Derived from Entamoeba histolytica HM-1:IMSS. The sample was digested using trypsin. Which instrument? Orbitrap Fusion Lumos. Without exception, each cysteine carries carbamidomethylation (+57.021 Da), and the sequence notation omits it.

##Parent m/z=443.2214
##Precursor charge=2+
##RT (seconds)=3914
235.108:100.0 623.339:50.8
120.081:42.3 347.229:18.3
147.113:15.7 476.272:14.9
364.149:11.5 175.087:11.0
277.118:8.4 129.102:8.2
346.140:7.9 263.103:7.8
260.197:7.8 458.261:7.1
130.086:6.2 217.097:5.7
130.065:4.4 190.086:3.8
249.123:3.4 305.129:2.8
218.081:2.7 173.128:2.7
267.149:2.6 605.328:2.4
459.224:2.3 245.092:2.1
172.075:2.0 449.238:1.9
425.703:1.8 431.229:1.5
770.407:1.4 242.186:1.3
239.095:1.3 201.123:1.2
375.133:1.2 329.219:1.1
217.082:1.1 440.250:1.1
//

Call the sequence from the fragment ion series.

The neutral mass of the precursor (m/z 443.2214, 2+) is 884.428 Da.

From a start of water plus a proton (19.018), the y ions read from the C-terminal end:
y1 147.113: +128.095 = K
y2 260.197: +113.084 = L/I
y3 347.229: +87.032 = S
y4 476.272: +129.043 = E
y5 623.339: +147.067 = F
y6 770.407: +147.068 = F
Subtract the last y ion from the whole peptide (MH+): 115.03 = D

Sequence matched: DFFESLK (theoretical mass 884.428 Da). Note that the steps do not separate L from I.

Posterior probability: 0.99
Marked peaks:
120.081 F immonium
129.102 y1-H2O+
130.086 y1-NH3+
147.113 y1+
173.128 internal-SL-CO
201.123 internal-SL
217.082 internal-ES
235.108 a2+
242.186 y2-H2O+
245.092 b2-H2O+
249.123 internal-FE-CO
260.197 y2+
263.103 b2+
277.118 internal-FE
329.219 y3-H2O+
346.140 internal-FES-H2O
347.229 y3+
364.149 internal-FES
458.261 y4-H2O+
476.272 y4+
605.328 y5-H2O+
623.339 y5+
770.407 y6+